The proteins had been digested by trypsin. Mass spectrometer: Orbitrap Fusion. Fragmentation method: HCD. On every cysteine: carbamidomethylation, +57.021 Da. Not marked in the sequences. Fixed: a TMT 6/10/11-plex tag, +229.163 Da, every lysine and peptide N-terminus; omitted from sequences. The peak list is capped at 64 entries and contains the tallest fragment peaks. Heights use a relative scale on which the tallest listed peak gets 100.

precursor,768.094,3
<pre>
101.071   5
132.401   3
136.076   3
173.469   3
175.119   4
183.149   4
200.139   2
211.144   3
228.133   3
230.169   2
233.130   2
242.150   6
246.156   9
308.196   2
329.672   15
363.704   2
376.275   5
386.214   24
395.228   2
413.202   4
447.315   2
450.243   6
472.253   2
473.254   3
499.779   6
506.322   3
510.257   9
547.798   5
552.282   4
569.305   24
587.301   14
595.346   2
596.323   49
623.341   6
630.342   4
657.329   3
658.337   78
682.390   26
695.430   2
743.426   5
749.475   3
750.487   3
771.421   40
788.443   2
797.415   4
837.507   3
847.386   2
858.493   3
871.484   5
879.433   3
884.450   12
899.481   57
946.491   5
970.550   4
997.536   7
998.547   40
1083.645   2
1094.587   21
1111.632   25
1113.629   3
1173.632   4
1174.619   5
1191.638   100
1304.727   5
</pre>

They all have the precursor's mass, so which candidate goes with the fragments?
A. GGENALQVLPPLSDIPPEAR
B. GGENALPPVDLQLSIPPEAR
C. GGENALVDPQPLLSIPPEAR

Choice A (GGENALQVLPPLSDIPPEAR).

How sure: confident, 99%
Interpreted peaks: 101.07 is Q immonium, 175.12 is y1, 183.15 is internal LP-CO, 200.14 is internal QV-CO, 211.14 is internal LP, 228.13 is internal QV, 230.17 is intact tag, 242.15 is internal LQ, 246.16 is y2, 308.20 is internal LPP, 395.23 is internal PPLS, 413.20 is internal PLSD, 472.25 is y4, 473.25 is b3, 510.26 is internal PPLSD, 547.80 is y10++, 552.28 is y5-NH3, 569.31 is y5, 587.30 is b4, 596.32 is y11++, 623.34 is internal PPLSDI, 630.34 is a5, 658.34 is b5, 682.39 is y6, 743.43 is a6, 771.42 is b6, 797.42 is y7, 858.49 is y16++, 871.48 is a7, 884.45 is y8, 899.48 is b7, 970.55 is a8, 997.54 is y9, 998.55 is b8, 1083.65 is a9, 1094.59 is y10, 1111.63 is b9, 1173.63 is y11-H2O, 1174.62 is y11-NH3, 1191.64 is y11, 1304.73 is y12